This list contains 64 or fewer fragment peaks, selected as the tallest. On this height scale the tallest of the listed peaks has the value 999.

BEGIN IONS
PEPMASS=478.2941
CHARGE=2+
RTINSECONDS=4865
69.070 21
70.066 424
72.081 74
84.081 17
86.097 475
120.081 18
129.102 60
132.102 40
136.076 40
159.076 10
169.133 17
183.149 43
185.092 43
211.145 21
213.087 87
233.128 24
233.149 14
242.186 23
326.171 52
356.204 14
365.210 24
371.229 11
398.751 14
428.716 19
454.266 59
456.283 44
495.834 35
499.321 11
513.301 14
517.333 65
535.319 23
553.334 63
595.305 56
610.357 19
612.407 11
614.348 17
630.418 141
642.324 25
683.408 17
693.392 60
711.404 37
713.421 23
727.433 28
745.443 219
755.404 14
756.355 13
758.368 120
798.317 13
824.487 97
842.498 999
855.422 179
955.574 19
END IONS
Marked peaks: y1 +L (132.102), y2 +T (233.149), y5 +KVG (517.333), y6 +L (630.418), y7 +D (745.443), y8 +P (842.498), b2 +IP (211.145), b3 +D (326.171), b8 (824.487), y4-H2O (371.229), y5-H2O (499.321), y6-H2O (612.407), y7-H2O (727.433), a2 (183.149), internal-GT (159.076), internal-PD-CO (185.092), internal-PD (213.087), internal-LK (242.186), internal-PDLK (454.266), internal-DLKV (456.283), internal-PDLKV (553.334), internal-PDLKVG (610.357), imm. P (70.066), imm. V (72.081), imm. K-NH3 (84.081), imm. L/I (86.097)
Best candidate: IPDLKVGTL
Assignment confidence: 0.99
Modified residues: none | Elemental formula: C44H78N10O13 | Theoretical neutral mass: 954.5750 Da | Explained intensity: 77% | Protein: V-type proton ATPase subunit C 1 (ATP6V1C1, P21283) | Organism: Homo sapiens | Observed mass: 954.574 Da | Order not fixed by the main ion series: K5-G7

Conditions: The origin of the sample is Homo sapiens. Experimental condition: extract: MHC class I immunoprecipitated peptides. Keep in mind that nobody digested this sample with a protease before measuring it. Instrument | orbitrap.